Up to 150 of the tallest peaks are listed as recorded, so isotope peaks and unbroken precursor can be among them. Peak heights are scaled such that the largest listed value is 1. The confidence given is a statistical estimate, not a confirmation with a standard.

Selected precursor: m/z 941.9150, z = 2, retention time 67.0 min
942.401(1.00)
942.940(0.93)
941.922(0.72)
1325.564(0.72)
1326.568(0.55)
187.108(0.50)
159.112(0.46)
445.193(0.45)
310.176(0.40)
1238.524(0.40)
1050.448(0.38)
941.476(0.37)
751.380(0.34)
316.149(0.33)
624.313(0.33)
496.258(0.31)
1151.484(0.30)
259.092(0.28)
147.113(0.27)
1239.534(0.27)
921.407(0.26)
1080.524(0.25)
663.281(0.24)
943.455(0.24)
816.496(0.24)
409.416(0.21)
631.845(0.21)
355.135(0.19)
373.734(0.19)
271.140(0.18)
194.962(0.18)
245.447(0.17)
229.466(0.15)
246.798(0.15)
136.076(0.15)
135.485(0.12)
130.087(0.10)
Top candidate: SVEELSSTEC(cam)HQWYK (99%)
Formula: C81H119N21O29S; Calculated monoisotopic mass: 1881.8203 Da; Share of listed intensity explained: 59%; Bonds covered: 12 of 14; Organism: Mus musculus; Residues the ladder does not order: S1-V2, C10-H11
Fragment assignments: y1 at 147.113 | y2 at 310.176 | y3 at 496.258 | y4 at 624.313 | y6 at 921.407 | y7 at 1050.448 | y8 at 1151.484 | y9 at 1238.524 | y10 at 1325.564 | y10++ at 663.281 | b2 at 187.108 | b3 at 316.149 | b4 at 445.193 | y1-NH3 at 130.087 | a2 at 159.112 | precursor++ at 941.922 | internal EE at 259.092 | Imm-Y at 136.076 | y9 M+1 at 1239.534 | y10 M+1 at 1326.568

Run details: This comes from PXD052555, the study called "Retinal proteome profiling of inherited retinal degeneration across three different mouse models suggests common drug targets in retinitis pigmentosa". The sample was sourced from Mus musculus. Sample conditions: material: retina; genotype: wild type; health: healthy; time: postnatal day 38; setting: dark rearing to postnatal day 28, then cyclic light rearing for 9 days; sex: male. Proteins were digested with trypsin. Tandem mass spectra were obtained on Q Exactive by means of HCD fragmentation.